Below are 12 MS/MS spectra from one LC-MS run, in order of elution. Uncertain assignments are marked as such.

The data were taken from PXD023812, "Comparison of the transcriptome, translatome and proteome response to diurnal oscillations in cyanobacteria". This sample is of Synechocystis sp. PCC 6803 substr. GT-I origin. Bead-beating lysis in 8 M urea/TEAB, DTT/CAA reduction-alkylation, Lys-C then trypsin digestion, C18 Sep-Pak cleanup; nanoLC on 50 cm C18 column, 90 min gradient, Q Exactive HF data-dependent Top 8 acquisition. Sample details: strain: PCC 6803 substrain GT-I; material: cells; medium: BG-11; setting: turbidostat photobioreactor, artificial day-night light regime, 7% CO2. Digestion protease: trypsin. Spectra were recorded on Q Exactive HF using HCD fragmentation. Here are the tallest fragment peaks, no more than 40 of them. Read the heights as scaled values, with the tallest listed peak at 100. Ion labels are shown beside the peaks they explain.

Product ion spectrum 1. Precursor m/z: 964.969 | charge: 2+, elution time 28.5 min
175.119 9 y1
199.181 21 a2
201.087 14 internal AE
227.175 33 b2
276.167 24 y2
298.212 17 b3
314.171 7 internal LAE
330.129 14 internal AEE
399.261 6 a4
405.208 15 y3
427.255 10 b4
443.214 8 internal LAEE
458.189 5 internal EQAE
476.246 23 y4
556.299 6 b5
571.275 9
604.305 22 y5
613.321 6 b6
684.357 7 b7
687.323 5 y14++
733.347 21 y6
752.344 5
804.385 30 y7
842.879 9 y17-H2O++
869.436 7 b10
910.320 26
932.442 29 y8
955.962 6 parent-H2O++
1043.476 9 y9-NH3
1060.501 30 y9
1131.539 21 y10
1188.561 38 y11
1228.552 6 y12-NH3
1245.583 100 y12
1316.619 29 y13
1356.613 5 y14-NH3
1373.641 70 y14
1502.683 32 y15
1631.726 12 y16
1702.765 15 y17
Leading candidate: LLAEEGAGGAQQAEQAETR, very strong, 99%
Modified residues: none; Chemical formula: C78H129N25O32; Backbone bonds with an ion: 17 of 18; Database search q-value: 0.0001

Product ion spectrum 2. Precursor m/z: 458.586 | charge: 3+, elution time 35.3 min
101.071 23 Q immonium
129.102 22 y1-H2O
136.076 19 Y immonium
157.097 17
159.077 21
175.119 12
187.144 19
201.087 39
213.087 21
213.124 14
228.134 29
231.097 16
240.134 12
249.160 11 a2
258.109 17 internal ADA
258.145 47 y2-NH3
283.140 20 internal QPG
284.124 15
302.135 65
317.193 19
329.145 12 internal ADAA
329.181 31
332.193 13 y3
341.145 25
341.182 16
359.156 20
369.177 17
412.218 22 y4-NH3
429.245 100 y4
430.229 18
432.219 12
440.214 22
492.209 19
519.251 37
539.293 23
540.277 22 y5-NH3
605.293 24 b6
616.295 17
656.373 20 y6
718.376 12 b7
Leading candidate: IYADAALVQPGQK, strong, 90%
Modified residues: none; Chemical formula: C62H100N16O19; Backbone bonds with an ion: 4 of 12; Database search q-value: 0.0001

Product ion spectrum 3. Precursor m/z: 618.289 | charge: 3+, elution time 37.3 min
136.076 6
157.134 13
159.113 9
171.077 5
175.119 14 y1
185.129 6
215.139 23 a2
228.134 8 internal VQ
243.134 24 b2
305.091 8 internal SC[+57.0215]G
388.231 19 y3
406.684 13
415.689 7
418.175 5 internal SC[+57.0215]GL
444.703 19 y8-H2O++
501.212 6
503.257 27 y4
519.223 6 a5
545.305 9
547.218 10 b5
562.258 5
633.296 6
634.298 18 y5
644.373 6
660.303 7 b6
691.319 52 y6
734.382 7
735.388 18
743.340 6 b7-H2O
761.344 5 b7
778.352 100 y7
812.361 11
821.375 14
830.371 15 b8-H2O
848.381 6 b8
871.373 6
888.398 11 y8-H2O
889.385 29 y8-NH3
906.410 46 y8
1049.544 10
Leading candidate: LESC[+57.0215]GLTSVQSGMDNVR, very strong, 99%
Modified residues: carbamidomethylation on C4; Chemical formula: C73H125N23O29S2; Backbone bonds with an ion: 12 of 16; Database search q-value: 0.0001

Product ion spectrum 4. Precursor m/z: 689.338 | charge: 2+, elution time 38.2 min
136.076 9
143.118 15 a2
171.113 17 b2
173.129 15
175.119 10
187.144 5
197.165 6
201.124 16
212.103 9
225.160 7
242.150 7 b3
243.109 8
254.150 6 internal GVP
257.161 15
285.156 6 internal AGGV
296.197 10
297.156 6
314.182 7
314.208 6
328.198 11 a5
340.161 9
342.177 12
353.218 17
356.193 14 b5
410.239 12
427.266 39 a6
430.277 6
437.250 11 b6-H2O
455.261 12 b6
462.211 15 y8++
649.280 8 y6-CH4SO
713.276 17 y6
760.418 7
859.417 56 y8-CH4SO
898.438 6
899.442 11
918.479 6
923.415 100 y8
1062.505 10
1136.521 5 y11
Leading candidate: GLAGGVPIGAMM[+15.9949]C[+57.0215]K, weak, 50%; alternatively GLAGGVPIGAM[+15.9949]MC[+57.0215]K, weak, 40%
The doubt is over which residue is modified.

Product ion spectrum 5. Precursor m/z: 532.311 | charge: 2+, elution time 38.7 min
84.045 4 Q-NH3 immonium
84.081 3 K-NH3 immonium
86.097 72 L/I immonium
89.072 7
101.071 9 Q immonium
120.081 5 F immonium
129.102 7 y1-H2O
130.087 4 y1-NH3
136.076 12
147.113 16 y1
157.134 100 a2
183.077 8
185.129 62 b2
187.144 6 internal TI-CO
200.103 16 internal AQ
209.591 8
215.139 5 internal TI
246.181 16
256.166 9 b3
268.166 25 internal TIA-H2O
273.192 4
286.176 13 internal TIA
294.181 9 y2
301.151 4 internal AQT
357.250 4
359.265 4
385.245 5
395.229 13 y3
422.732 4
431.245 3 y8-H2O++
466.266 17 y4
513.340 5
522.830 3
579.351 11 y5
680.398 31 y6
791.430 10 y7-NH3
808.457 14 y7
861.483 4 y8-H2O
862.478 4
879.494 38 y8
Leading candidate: ALAQTIATFK, very strong, 99%
Modified residues: none; Chemical formula: C49H82N12O14; Backbone bonds with an ion: 8 of 9; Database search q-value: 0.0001

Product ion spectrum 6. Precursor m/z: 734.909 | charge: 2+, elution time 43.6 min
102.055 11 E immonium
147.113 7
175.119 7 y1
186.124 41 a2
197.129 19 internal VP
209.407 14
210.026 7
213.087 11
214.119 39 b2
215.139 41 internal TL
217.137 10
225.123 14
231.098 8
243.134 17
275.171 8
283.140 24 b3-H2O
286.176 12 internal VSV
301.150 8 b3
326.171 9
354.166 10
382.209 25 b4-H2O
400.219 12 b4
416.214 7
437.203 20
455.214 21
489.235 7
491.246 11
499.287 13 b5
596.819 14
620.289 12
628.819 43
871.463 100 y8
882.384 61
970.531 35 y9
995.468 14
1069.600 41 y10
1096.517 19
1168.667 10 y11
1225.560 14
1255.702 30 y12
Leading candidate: NVSVVVPTLNEAAR, strong, 90%
Modified residues: none; Chemical formula: C63H109N19O21; Backbone bonds with an ion: 6 of 13; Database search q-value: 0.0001

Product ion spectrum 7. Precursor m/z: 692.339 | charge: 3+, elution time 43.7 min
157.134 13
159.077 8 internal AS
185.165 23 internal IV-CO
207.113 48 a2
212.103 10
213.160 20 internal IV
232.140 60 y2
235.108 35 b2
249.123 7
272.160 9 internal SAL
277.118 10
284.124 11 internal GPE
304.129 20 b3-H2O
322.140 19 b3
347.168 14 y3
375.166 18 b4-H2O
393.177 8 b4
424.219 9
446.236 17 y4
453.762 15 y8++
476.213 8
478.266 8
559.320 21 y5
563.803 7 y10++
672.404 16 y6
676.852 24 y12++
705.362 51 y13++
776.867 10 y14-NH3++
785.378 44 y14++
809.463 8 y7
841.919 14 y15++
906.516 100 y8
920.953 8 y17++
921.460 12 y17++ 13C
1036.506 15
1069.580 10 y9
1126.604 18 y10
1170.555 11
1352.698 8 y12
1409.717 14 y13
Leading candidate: YASALC[+57.0215]GPEGYPHLIVDGR, very strong, 99%
Modified residues: carbamidomethylation on C6; Chemical formula: C92H139N25O28S; Backbone bonds with an ion: 15 of 18; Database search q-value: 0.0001

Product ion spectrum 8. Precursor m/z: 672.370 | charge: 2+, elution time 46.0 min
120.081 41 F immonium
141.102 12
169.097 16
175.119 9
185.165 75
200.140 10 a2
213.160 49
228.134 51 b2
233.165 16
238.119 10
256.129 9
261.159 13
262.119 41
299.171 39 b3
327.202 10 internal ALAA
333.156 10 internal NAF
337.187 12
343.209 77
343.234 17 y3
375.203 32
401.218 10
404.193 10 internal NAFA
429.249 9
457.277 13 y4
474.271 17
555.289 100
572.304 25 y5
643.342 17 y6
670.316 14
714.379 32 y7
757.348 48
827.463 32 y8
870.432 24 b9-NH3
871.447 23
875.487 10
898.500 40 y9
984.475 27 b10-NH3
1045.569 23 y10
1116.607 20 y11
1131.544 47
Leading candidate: INAFALAADNPVK, very strong, 99%
Modified residues: none; Chemical formula: C61H98N16O18; Backbone bonds with an ion: 9 of 12; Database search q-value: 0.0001

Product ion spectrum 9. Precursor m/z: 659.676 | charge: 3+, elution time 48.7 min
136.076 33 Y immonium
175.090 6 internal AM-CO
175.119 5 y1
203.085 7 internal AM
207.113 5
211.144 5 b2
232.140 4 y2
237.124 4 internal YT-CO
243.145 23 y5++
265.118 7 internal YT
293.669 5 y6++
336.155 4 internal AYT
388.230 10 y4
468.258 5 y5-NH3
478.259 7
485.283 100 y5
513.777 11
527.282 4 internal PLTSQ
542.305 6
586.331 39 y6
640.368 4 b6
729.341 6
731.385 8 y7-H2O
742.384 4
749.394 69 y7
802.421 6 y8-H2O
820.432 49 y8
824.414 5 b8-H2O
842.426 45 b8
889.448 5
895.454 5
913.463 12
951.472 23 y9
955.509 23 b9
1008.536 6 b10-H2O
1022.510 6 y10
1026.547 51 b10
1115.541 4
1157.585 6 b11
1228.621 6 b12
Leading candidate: IPLTSQSDLAMAYTPGVGR, very strong, 98%
Modified residues: none; Chemical formula: C86H141N23O28S; Backbone bonds with an ion: 12 of 18; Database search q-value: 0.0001

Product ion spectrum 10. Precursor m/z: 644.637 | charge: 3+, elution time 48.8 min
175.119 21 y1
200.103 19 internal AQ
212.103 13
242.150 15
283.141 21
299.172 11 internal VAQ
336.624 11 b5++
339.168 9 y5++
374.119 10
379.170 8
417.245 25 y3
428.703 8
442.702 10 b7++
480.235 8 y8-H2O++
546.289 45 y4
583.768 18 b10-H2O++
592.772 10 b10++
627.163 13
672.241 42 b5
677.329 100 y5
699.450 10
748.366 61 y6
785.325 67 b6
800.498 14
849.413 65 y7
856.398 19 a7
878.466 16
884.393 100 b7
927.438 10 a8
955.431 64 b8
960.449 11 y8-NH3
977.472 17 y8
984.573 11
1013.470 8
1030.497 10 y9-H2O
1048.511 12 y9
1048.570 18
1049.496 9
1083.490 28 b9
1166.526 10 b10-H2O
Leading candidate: [-17.0265]-QEC[+57.0215]DRLVAQTAMELER, very strong, 99%
Modified residues: cyclisation to pyroglutamate on the N-terminus and carbamidomethylation on C3; Chemical formula: C78H130N24O29S2; Backbone bonds with an ion: 10 of 15; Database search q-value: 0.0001

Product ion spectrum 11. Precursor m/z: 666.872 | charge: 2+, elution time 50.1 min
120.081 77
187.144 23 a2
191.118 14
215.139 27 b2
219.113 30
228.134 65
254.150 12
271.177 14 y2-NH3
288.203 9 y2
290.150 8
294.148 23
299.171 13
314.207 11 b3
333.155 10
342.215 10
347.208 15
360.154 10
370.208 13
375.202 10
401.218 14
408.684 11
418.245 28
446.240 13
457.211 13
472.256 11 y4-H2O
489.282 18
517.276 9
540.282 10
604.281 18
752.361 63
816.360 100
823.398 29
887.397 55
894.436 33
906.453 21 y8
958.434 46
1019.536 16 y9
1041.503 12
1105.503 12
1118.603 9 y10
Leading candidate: TLVISDTLSDLR, strong, 90%
Modified residues: none; Chemical formula: C57H101N15O21; Backbone bonds with an ion: 4 of 11; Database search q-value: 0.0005
Apparently also in the isolation window: GGLFAAPDFYM[+15.9949]K, charge 2, m/z 666.82; its peaks: 228.134: b3; 294.148: y2; 375.202: b4; 446.240: b5; 457.211: y3; 517.276: b6; 604.281: y4; 816.360: y6; 887.397: y7; 958.434: y8; 1105.503: y9

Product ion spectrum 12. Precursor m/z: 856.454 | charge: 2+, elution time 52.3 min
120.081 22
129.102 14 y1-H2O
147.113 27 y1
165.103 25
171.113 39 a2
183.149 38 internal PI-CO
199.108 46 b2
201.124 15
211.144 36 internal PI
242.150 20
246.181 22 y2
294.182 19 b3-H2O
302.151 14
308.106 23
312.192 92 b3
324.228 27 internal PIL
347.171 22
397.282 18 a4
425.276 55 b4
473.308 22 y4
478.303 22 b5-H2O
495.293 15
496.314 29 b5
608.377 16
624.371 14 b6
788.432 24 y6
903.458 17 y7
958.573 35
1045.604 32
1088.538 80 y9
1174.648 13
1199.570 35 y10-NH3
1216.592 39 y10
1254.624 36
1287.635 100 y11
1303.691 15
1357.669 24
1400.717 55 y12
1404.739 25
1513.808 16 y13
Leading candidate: TPILAQGQDWENLVK, very strong, 99%
Modified residues: none; Chemical formula: C77H122N20O24; Backbone bonds with an ion: 10 of 14; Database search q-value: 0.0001